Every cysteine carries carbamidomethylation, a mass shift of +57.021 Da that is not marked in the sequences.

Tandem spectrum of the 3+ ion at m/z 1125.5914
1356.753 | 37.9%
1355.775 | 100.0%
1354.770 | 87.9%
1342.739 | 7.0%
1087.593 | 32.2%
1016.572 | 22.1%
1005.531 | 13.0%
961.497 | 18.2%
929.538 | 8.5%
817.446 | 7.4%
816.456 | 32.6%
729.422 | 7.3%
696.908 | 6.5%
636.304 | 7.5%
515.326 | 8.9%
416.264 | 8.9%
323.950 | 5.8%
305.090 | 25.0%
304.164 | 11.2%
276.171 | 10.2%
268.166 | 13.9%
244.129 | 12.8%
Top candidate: TAAYEVLNVFVQNAANDSLPAVASLSDVVLQR, 90%
Theoretical neutral mass: 3373.7518 Da; Precursor mass error: +0.2 ppm; Share of listed intensity explained: 73%; Measured neutral mass: 3373.752 Da; Residues whose order the peaks leave open: T1-A3, Y4-V9, F10-L19, P20-V22, D27-V28, L30-R32
Assignments: 244.129 [b3] | 268.166 [internal PAV] | 416.264 [y3] | 515.326 [y4] | 729.422 [y6] | 816.456 [y7] | 929.538 [y8] | 961.497 [b9] | 1016.572 [y9] | 1087.593 [y10] | 1354.770 [y13] | 1355.775 [y13 M+1]

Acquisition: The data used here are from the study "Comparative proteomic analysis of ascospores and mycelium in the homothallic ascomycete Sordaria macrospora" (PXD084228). The sample was obtained from Sordaria macrospora. The sample: genotype: wild type; medium: SWG medium. Protease for the digest: trypsin. MS2 spectra: HCD, acquired on Q Exactive HF.